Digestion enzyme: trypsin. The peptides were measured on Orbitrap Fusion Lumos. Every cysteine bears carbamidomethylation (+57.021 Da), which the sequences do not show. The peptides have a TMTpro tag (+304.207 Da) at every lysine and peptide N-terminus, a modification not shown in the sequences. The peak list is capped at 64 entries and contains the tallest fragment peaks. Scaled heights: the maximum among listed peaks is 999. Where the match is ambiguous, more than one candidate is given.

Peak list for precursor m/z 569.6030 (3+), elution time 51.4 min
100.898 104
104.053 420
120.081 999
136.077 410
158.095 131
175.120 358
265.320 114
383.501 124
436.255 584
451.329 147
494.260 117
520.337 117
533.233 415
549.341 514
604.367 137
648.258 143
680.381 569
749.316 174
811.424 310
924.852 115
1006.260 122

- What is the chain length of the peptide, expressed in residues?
  The peptide has 12 residues.

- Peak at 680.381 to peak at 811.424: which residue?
  That is a gap of 131.043, so it matches methionine (M) (residue mass 131.040).

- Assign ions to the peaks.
  y1+ +R	175.120
y5+	533.233
y6+ +D	648.258
y7+ +T	749.316
b1+ +M	436.255
b2+ +I	549.341
b3+ +M	680.381
b4+ +M	811.424
y1-NH3+	158.095
immonium M	104.053
immonium F	120.081

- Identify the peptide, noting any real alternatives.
  MIMMFTDGGEDR (0.99)